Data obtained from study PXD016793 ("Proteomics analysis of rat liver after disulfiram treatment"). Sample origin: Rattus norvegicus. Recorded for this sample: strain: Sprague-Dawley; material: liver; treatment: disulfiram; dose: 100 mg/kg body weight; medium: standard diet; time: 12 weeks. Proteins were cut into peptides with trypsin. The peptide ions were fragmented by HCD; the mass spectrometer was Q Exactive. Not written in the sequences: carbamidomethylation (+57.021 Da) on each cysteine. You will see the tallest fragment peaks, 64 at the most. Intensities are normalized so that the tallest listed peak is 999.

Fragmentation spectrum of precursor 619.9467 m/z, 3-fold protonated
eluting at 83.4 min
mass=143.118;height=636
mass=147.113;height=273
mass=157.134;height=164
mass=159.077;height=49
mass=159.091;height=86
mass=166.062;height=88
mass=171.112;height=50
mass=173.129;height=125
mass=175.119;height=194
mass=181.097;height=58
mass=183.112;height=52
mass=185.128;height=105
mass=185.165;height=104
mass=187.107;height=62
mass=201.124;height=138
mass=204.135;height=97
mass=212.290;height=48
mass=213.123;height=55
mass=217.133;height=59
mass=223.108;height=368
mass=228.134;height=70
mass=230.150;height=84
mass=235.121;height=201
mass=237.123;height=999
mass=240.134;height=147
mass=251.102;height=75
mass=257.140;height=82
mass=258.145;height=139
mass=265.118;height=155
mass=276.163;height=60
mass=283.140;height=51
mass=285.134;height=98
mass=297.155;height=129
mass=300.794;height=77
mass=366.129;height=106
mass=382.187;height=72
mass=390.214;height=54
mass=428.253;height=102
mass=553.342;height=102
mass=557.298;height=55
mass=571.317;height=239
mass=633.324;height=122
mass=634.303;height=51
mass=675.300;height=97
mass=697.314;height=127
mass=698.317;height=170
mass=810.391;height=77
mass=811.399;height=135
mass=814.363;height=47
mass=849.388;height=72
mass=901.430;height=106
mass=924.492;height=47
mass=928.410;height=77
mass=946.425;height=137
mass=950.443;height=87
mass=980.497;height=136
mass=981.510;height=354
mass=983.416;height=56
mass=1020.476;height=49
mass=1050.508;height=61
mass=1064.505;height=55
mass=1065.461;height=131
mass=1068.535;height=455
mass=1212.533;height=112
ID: TYFPHFN[Deamidated]TSEGSDQVK
P(correct): 98%
PTMs: deamidation on N7
Calculated monoisotopic mass: 1856.8217 Da
Precursor mass error: -1.8 ppm
Observed mass: 1856.818 Da
Identified fragments: [(147.11, "y1"), (633.32, "y6"), (849.39, "y8"), (950.44, "y9"), (1065.46, "y10"), (1212.53, "y11"), (675.30, "y12^2"), (265.12, "b2"), (237.12, "a2"), (382.19, "internal FPH")]